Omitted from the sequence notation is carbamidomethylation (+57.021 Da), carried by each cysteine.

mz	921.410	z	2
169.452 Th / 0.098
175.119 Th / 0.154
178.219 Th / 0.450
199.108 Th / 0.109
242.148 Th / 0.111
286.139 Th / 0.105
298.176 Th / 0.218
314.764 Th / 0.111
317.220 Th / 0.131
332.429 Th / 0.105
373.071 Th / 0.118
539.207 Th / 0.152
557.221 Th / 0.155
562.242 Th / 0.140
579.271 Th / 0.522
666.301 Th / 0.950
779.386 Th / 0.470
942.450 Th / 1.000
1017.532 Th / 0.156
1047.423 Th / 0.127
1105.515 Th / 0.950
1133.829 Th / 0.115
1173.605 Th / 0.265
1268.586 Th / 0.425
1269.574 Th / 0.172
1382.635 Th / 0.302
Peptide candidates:
#1 LGDSSNYYYISPFCR: 99%
Bond coverage: 9 of 14
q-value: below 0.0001
Order not fixed by the main ion series: L1-D3, P12-C14
Fragment ions:
169.452 Th / 0.098 n/a
175.119 Th / 0.154 y1
178.219 Th / 0.450 n/a
199.108 Th / 0.109 n/a
242.148 Th / 0.111 n/a
286.139 Th / 0.105 b3
298.176 Th / 0.218 ISP internal
314.764 Th / 0.111 n/a
317.220 Th / 0.131 n/a
332.429 Th / 0.105 n/a
373.071 Th / 0.118 n/a
539.207 Th / 0.152 n/a
557.221 Th / 0.155 b6-NH3
562.242 Th / 0.140 y4-NH3
579.271 Th / 0.522 y4
666.301 Th / 0.950 y5
779.386 Th / 0.470 y6
942.450 Th / 1.000 y7
1017.532 Th / 0.156 n/a
1047.423 Th / 0.127 n/a
1105.515 Th / 0.950 y8
1133.829 Th / 0.115 n/a
1173.605 Th / 0.265 n/a
1268.586 Th / 0.425 y9
1269.574 Th / 0.172 n/a
1382.635 Th / 0.302 y10

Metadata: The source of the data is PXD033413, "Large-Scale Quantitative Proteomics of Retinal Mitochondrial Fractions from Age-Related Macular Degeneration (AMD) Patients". Organism: Homo sapiens. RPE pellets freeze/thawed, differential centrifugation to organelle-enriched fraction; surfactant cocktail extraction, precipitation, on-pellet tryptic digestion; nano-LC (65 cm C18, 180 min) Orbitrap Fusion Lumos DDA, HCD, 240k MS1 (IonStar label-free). The sample: material: retinal pigment epithelium, organelle-enriched fraction; clinical group: no AMD (Minnesota Grading System stage 1). The peptides result from digestion with trypsin. Analysis was carried out on Orbitrap Fusion Lumos.